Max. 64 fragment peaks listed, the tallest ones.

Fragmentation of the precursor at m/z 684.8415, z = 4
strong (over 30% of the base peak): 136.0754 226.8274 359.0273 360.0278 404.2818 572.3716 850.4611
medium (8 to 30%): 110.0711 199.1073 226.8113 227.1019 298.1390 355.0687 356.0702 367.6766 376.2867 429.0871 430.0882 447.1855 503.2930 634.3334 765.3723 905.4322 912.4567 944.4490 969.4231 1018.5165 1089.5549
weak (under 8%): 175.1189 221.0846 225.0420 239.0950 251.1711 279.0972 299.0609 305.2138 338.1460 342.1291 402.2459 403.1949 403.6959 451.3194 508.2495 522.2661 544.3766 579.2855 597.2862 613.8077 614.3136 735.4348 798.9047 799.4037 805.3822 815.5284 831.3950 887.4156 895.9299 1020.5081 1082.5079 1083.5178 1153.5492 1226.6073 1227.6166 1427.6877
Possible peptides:
1. [TMTpro]-VPAYDPEAVAEHAIGM[Oxidation]MMTLNR | strong
2. [TMTpro]-VPAYDPEAVAEHAIGMM[Oxidation]MTLNR | very weak
These differ only in where the modification sits.
Formula: C112[13C]7H191N29[15N]2O36S3; Calculated monoisotopic mass: 2735.3406 Da; Error: -1.3 ppm; Bond coverage: 13 of 21; Precursor neutral mass: 2735.337 Da; Order not shown by the fragments: P2-A3, E7-H12, G15-M16, L20-N21
Labelled peaks for the first candidate: 175.1189 (y1), 402.2459 (y3), 503.2930 (y4), 634.3334 (y5), 765.3723 (y6), 969.4231 (y8), 1082.5079 (y9), 1153.5492 (y10), 597.2862 (y16^3+), 404.2818 (b1), 572.3716 (b3), 735.4348 (b4), 850.4611 (b5), 905.4322 (y8-64), 1018.5165 (y9-64), 1089.5549 (y10-64), 1226.6073 (y11-64), 376.2867 (a1), 544.3766 (a3), 199.1073 (int PE-28), 227.1019 (int PE), 279.0972 (int YD), 298.1390 (int PEA), 338.1460 (int AEH), 342.1291 (int DPE), 447.1855 (int PAYD), 110.0711 (immonium H), 136.0754 (immonium Y), 305.2138 (whole tag), 1083.5178 (y9 13C), 1227.6166 (y11-64 13C)

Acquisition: The protein sample was treated with trypsin for digestion. MS used: Orbitrap Fusion Lumos.